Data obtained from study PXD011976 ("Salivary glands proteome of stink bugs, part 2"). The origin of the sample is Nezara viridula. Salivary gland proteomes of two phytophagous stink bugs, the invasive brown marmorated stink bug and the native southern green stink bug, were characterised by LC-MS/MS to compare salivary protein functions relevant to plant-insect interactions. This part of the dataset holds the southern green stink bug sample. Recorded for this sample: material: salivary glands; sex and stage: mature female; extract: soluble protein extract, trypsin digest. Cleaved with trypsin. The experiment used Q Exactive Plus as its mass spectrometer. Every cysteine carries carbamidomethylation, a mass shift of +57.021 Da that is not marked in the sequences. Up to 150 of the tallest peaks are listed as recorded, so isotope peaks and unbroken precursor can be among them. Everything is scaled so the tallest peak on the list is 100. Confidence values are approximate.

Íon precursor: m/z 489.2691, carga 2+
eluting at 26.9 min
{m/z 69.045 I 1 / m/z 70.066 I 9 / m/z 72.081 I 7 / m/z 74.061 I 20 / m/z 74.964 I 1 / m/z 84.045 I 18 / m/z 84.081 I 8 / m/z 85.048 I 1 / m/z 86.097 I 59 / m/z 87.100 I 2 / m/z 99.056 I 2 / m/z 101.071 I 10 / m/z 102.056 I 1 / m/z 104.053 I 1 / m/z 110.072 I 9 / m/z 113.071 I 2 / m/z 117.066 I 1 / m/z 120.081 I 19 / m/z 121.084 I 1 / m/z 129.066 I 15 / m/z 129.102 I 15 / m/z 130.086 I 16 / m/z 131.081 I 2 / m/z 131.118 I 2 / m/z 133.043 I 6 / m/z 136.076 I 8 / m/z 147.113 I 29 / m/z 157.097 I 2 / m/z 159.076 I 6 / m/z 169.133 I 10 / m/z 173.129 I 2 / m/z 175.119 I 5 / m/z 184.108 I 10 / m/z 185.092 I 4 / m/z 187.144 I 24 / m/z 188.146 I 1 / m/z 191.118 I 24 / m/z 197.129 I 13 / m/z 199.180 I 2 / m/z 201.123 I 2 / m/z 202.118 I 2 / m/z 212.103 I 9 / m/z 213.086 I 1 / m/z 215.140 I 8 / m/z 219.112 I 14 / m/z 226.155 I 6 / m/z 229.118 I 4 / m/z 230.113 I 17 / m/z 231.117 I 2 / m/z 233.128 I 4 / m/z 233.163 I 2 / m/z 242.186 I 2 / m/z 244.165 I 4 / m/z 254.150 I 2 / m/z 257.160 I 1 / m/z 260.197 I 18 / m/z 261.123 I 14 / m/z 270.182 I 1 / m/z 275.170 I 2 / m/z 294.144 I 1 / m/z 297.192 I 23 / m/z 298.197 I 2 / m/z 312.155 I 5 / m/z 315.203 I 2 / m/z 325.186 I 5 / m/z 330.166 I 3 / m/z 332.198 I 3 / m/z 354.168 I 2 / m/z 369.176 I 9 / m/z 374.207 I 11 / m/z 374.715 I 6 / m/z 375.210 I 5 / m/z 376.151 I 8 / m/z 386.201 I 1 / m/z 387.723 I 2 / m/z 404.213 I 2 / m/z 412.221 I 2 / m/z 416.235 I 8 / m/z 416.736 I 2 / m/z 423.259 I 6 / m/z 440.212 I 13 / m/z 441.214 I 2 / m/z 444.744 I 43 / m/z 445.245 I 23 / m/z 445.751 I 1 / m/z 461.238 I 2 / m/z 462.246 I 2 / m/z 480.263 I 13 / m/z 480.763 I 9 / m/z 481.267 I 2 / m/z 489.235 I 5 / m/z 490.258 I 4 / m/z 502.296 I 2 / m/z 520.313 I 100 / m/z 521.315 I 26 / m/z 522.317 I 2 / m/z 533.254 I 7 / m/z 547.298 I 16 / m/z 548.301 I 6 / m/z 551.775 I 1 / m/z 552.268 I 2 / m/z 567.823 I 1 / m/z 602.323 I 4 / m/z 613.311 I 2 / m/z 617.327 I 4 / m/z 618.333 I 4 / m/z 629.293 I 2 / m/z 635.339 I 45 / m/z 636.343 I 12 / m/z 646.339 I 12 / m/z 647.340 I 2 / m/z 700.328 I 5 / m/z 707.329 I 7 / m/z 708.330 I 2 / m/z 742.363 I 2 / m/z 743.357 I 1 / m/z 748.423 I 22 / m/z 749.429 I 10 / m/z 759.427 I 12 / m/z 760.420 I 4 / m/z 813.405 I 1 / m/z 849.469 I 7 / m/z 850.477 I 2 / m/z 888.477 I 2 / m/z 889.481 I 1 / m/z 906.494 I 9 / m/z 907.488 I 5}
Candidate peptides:
* AGTLDPYLK (confident)
Modified residues: none; Elemental formula: C45H72N10O14; Intensity explained: 70%; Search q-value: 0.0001; Source protein: Protein disulfide-isomerase (NEZAVI_LOCUS3568, A0A9P0H442); Residues: 346-354; Organism: Nezara viridula; Stretches of unproven order: none
Labelled peaks:
147.113 → y1
260.197 → y2
423.259 → y3
520.313 → y4
635.339 → y5
748.423 → y6
374.715 → y6++
849.469 → y7
906.494 → y8
129.066 → b2
230.113 → b3
129.102 → y1-H2O
130.086 → y1-NH3
242.186 → y2-H2O
617.327 → y5-H2O
416.235 → y7-H2O++
888.477 → y8-H2O
444.744 → y8-H2O++
212.103 → b3-H2O
325.186 → b4-H2O
440.212 → b5-H2O
700.328 → b7-H2O
101.071 → a2
202.118 → a3
480.263 → precursor-H2O++
131.081 → internal GT-CO
159.076 → internal GT
185.092 → internal DP-CO
187.144 → internal TL-CO
197.129 → internal TL-H2O
201.123 → internal LD-CO
213.086 → internal DP
215.140 → internal TL
229.118 → internal LD
233.128 → internal PY-CO
261.123 → internal PY
312.155 → internal TLD-H2O
330.166 → internal TLD
374.207 → internal PYL
376.151 → internal DPY
489.235 → internal LDPY
70.066 → P immonium
74.061 → T immonium
84.081 → K-NH3 immonium
86.097 → L/I immonium
136.076 → Y immonium
87.100 → L/I immonium iso1
188.146 → internal TL-CO iso1
231.117 → b3 iso1
375.210 → internal PYL iso1
416.736 → y7-H2O++ iso1
441.214 → b5-H2O iso1
445.245 → y8-H2O++ iso1
480.763 → precursor-H2O++ iso1
481.267 → precursor-H2O++ iso2
521.315 → y4 iso1
522.317 → y4 iso2
636.343 → y5 iso1
749.429 → y6 iso1
850.477 → y7 iso1
889.481 → y8-H2O iso1